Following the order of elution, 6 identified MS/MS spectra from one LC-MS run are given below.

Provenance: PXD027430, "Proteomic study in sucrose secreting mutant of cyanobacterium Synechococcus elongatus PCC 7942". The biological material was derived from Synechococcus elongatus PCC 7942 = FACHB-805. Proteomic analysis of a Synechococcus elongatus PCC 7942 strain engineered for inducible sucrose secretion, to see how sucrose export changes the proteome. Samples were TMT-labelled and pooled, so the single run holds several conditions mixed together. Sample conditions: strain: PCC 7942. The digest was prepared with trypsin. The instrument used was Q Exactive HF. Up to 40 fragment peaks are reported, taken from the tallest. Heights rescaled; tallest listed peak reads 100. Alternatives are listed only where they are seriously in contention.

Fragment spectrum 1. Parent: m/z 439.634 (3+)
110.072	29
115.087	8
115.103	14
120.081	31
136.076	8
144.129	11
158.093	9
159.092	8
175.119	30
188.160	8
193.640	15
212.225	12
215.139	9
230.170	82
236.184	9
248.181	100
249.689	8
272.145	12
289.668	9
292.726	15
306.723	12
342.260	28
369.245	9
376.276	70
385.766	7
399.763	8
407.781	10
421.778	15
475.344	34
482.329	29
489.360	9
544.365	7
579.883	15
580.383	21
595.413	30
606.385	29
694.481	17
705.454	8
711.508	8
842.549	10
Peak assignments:
m/z 376.276: y1
m/z 475.344: y2
m/z 606.385: y3
m/z 705.454: y4
m/z 193.640: b1++
m/z 306.723: b3++
m/z 711.508: b4
m/z 842.549: b5
m/z 421.778: b5++
m/z 482.329: b2-NH3
m/z 595.413: b3-NH3
m/z 694.481: b4-NH3
m/z 230.170: whole tag
Sequence: (+229.16)-RILVMVK(+229.16) (near certain)
Modified residues: a TMT 6/10/11-plex tag on the N-terminus and a TMT 6/10/11-plex tag on K7
Residues the ladder does not order: none

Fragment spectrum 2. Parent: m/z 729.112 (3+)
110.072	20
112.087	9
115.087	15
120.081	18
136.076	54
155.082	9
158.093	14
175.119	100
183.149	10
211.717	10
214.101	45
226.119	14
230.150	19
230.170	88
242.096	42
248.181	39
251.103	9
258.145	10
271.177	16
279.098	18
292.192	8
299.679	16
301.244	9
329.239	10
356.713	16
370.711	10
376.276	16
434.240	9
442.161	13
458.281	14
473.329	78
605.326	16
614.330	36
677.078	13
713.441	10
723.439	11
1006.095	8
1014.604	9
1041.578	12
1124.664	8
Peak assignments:
m/z 175.119: y1
m/z 329.239: b1
m/z 458.281: b2
m/z 713.441: b5
m/z 158.093: y1-NH3
m/z 301.244: a1
m/z 723.439: prec-NH3+++
m/z 112.087: R-NH3 immonium
m/z 120.081: F immonium
m/z 230.170: whole tag
Sequence: (+229.16)-VEIAAISK(+229.16)PGFPSVRR (very likely)
Modified residues: a TMT 6/10/11-plex tag on the N-terminus and a TMT 6/10/11-plex tag on K8
Residues the ladder does not order: I3-A5, I6-R15

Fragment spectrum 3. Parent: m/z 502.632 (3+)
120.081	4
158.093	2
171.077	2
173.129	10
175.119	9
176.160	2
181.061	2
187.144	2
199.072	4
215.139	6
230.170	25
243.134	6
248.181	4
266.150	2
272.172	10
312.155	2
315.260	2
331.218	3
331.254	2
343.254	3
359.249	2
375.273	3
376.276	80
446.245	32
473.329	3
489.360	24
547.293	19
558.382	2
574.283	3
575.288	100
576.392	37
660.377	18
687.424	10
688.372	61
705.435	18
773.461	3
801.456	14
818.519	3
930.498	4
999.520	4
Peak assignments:
m/z 376.276: y1
m/z 489.360: y2
m/z 576.392: y3
m/z 705.435: y4
m/z 818.519: y5
m/z 331.218: b1
m/z 446.245: b2
m/z 575.288: b3
m/z 688.372: b4
m/z 801.456: b5
m/z 930.498: b6
m/z 359.249: y1-NH3
m/z 558.382: y3-H2O
m/z 687.424: y4-H2O
m/z 999.520: b7-H2O
m/z 547.293: a3
m/z 660.377: a4
m/z 773.461: a5
m/z 215.139: EI-CO internal
m/z 243.134: EI internal
m/z 230.170: whole tag
Sequence: (+229.16)-TDEILESLK(+229.16) (near certain)
Modified residues: a TMT 6/10/11-plex tag on the N-terminus and a TMT 6/10/11-plex tag on K9
Species: Synechococcus elongatus
Residues the ladder does not order: none

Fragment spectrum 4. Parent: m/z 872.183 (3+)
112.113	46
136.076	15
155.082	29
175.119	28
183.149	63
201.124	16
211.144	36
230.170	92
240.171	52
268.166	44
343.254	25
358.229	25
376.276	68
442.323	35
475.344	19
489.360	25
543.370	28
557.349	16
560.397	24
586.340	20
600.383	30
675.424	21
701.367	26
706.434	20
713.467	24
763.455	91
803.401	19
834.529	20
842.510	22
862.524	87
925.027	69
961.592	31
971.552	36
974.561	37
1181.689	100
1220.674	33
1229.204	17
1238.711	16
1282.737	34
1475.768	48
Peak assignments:
m/z 376.276: y1
m/z 475.344: y2
m/z 675.424: y4
m/z 358.229: b1
m/z 586.340: b3
m/z 701.367: b4
m/z 971.552: y7-NH3
m/z 230.170: whole tag
Sequence: (+229.16)-QLDDAAEALLK(+229.16)EAIAEVK(+229.16) (very likely)
Modified residues: a TMT 6/10/11-plex tag on the N-terminus, a TMT 6/10/11-plex tag on K11 and a TMT 6/10/11-plex tag on K18
Residues the ladder does not order: L2-D3, A5-I14, A15-E16
Likely interfering peptide: (+229.16)-LVTYGVVSGDITPIEEIGIVGVR/3 at m/z 872.50, with y1 175.119, b2 442.323, b3 543.370, y6 600.383, b4 706.434, y7 713.467, b5 763.455, y8 842.510, b6 862.524, b7 961.592, y11 1181.689, b10 1220.674, y12 1282.737

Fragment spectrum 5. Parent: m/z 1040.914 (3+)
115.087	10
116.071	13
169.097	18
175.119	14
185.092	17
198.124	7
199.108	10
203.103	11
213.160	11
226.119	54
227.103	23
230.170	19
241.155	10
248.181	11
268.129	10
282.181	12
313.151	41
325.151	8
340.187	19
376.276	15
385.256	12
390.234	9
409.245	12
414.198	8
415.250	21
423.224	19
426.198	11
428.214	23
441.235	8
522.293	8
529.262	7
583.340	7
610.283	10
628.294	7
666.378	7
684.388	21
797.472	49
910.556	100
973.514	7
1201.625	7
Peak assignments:
m/z 116.071: y1
m/z 203.103: y2
m/z 428.214: y4
m/z 529.262: y5
m/z 415.250: b2
m/z 583.340: b4
m/z 684.388: b5
m/z 797.472: b6
m/z 910.556: b7
m/z 185.092: y2-H2O
m/z 313.151: y3-H2O
m/z 666.378: b5-H2O
m/z 169.097: PA internal
m/z 198.124: QP-CO internal
m/z 199.108: TP internal
m/z 213.160: VL internal
m/z 226.119: QP internal
m/z 227.103: PE internal
m/z 340.187: PEL internal
m/z 414.198: TPQS internal
m/z 441.235: TPEL internal
m/z 230.170: whole tag
Sequence: (+229.16)-GQPATLLPSTGTTTIATPELTVLVTPQSP (very likely)
Modified residues: a TMT 6/10/11-plex tag on the N-terminus
Species: Synechococcus elongatus
Residues the ladder does not order: G1-Q2, P3-A4, P8-V24, P26-Q27

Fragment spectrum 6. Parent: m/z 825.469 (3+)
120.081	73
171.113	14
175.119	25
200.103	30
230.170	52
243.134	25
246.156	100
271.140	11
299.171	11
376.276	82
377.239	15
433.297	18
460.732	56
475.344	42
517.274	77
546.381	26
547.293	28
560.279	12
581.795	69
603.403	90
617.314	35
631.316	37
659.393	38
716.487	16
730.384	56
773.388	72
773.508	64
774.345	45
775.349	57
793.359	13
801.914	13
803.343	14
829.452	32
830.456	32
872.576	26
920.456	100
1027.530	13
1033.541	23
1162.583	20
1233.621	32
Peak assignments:
m/z 376.276: y1
m/z 475.344: y2
m/z 546.381: y3
m/z 603.403: y4
m/z 716.487: y5
m/z 773.508: y6
m/z 872.576: y7
m/z 547.293: b3
m/z 773.388: b5
m/z 920.456: b6
m/z 1033.541: b7
m/z 1162.583: b8
m/z 1233.621: b9
m/z 171.113: AV internal
m/z 200.103: AQ internal
m/z 243.134: IE internal
m/z 271.140: AQA internal
m/z 299.171: VAQ internal
m/z 120.081: F immonium
m/z 230.170: whole tag
Sequence: (+229.16)-SETPEFIEAVAQAVGLGAVK(+229.16) (near certain)
Modified residues: a TMT 6/10/11-plex tag on the N-terminus and a TMT 6/10/11-plex tag on K20
Residues the ladder does not order: S1-T3, P4-E5, V10-A13